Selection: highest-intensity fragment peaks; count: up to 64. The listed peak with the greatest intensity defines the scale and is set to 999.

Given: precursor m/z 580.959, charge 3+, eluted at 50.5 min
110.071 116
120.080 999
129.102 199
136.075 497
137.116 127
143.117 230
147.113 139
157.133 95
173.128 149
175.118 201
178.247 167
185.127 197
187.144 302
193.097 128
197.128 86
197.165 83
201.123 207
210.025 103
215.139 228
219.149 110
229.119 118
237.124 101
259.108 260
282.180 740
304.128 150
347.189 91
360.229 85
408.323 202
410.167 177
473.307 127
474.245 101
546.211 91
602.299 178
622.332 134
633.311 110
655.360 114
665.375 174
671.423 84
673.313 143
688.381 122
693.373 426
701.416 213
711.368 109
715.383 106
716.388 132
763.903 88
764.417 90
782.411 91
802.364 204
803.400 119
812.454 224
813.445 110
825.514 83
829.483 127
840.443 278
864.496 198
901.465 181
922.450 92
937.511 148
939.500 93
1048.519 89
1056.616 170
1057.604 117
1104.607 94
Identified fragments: 185.127 [y1], 282.180 [y2], 673.313 [y5], 802.364 [y6], 622.332 [b6], 693.373 [b7], 347.189 [b7++], 840.443 [b8], 939.500 [b9], 665.375 [a7], 120.080 [immonium F]
Top candidate: R[+10.0083]GGPPFAFVEFEDPR[+10.0083], 99%
Explained intensity: 31% | Backbone bonds with an ion: 7 of 14 | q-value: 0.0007 | Measured neutral mass: 1739.855 Da | Residues the ladder does not order: R1-F6, F11-D13

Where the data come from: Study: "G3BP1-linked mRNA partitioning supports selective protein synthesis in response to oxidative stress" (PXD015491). The analysed material came from Homo sapiens. Recorded for this sample: strain: PC-3; material: cells; extract: streptavidin pull-down of APEX-biotinylated proteins; silac mix: light empty-vector APEX control and heavy APEX-G3BP1. Enzymatic digestion was performed using trypsin. The mass spectrometer used was Orbitrap Fusion Lumos, with HCD as the fragmentation method.